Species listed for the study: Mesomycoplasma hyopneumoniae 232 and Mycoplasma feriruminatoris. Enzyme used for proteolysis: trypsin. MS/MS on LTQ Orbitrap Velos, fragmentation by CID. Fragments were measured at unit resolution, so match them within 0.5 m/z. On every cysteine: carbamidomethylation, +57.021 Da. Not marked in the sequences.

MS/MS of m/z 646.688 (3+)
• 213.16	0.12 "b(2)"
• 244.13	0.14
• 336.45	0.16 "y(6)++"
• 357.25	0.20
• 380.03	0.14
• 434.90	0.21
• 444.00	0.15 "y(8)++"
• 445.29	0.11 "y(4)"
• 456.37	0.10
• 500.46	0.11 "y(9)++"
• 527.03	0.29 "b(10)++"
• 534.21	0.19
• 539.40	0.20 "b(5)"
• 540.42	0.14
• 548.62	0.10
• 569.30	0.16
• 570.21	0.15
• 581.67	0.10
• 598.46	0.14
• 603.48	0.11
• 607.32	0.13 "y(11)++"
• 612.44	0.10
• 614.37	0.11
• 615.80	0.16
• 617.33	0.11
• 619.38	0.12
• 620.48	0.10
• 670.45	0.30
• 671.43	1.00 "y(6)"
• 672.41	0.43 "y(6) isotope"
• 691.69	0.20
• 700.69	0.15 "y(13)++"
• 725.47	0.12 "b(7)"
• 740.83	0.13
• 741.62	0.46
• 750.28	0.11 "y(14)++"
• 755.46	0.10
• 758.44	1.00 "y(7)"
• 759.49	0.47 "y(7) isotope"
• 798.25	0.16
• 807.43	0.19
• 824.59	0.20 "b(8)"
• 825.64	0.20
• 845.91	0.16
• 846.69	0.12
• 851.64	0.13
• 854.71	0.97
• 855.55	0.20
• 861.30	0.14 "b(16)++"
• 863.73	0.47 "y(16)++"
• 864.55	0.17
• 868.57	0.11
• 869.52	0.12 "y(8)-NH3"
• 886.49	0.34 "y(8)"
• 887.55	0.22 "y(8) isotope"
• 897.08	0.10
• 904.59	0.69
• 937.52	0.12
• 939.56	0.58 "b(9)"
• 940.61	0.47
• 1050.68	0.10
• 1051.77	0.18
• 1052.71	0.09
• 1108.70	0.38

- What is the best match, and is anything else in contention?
  IVINVDAVDIQSPELNAK
P(correct): 99%

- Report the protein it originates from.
  Small ribosomal subunit protein uS3 (rpsC, Q601K8, Mesomycoplasma hyopneumoniae), residues 101 to 118.

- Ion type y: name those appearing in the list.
  y4, y6, y7, y8, y9, y11, y13, y14 and y16.